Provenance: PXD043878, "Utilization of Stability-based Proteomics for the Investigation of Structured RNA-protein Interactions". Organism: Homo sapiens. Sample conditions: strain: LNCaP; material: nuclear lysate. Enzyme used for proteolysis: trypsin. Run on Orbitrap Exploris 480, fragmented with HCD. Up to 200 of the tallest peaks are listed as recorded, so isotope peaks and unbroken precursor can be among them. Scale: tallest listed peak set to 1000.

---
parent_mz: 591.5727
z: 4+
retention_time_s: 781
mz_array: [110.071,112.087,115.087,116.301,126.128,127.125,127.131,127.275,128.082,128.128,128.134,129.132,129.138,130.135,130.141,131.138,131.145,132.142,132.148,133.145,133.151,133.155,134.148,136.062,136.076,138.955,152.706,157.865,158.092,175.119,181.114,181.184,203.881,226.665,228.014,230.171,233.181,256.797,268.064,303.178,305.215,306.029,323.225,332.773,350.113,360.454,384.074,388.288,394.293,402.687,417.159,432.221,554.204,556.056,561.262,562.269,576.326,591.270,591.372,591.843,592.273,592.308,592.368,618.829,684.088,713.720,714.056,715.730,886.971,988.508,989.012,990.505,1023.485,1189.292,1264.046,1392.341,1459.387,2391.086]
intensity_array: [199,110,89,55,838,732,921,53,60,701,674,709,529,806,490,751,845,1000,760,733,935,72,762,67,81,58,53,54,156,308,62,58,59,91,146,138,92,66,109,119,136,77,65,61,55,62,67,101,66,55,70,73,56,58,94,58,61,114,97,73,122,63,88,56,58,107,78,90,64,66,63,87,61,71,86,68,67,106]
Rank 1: [+304.2071]-QM[+15.9949]K[+304.2071]DK[+304.2071]QDEEQR (99%)
Precursor mass error: -4.9 ppm
Bonds covered: 5 of 10
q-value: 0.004
Precursor neutral mass: 2362.262 Da
Annotation: 112.087 = imm. R-17, 126.128 = reporter ion, 127.125 = reporter ion, 127.131 = reporter ion, 128.128 = reporter ion, 128.134 = reporter ion, 129.132 = reporter ion, 129.138 = reporter ion, 130.135 = reporter ion, 130.141 = reporter ion, 131.138 = reporter ion, 131.145 = reporter ion, 132.142 = reporter ion, 132.148 = reporter ion, 133.145 = reporter ion, 133.151 = reporter ion, 133.155 = reporter ion, 134.148 = reporter ion, 158.092 = y1-17, 175.119 = y1, 303.178 = y2, 305.215 = intact tag, 432.221 = y3, 561.262 = y4, 562.269 = y4 isotope, 618.829 = y7^2+